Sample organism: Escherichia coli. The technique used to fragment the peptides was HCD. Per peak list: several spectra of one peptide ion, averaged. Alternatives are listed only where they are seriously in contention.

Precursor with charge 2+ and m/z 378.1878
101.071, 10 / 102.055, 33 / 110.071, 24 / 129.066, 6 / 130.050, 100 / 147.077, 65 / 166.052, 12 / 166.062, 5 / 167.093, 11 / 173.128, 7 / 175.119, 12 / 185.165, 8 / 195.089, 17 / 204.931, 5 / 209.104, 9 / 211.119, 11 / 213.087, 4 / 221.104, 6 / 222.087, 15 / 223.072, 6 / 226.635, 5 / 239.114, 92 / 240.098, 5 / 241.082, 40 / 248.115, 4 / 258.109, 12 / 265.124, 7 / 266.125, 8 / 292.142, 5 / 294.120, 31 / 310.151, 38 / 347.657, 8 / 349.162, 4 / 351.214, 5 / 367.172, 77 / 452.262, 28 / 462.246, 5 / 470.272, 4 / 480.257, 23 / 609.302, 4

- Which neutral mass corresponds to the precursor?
  754.361 Da = 2 × (m/z − 1.00728).

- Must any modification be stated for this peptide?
  Negative.

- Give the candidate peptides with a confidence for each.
    THAGIEQ, 0.99

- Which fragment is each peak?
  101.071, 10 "Imm-Q" / 102.055, 33 "Imm-E" / 110.071, 24 "Imm-H" / 129.066, 6 "y1-H2O" / 130.050, 100 "y1-NH3" / 147.077, 65 "y1" / 166.052, 12 "?" / 166.062, 5 "?" / 167.093, 11 "?" / 173.128, 7 "?" / 175.119, 12 "?" / 185.165, 8 "?" / 195.089, 17 "?" / 204.931, 5 "?" / 209.104, 9 "internal HA" / 211.119, 11 "a2" / 213.087, 4 "?" / 221.104, 6 "b2-H2O" / 222.087, 15 "?" / 223.072, 6 "?" / 226.635, 5 "?" / 239.114, 92 "b2" / 240.098, 5 "?" / 241.082, 40 "?" / 248.115, 4 "?" / 258.109, 12 "y2-H2O" / 265.124, 7 "?" / 266.125, 8 "internal HAG" / 292.142, 5 "b3-H2O" / 294.120, 31 "?" / 310.151, 38 "b3" / 347.657, 8 "?" / 349.162, 4 "b4-H2O" / 351.214, 5 "?" / 367.172, 77 "b4" / 452.262, 28 "a5" / 462.246, 5 "b5-H2O" / 470.272, 4 "?" / 480.257, 23 "b5" / 609.302, 4 "b6"

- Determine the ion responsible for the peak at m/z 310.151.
  The peak at m/z 310.151 is b3: the first 3 residues (THA), charge 1+.

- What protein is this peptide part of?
  Isocitrate lyase (aceA, P0A9G6), residues 265 to 271.

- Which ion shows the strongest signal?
  m/z 130.050 is identified as y1-NH3, representing the last residue (Q), charge 1+ after loss of ammonia.

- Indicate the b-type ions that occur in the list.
  b2, b3, b4, b5 and b6.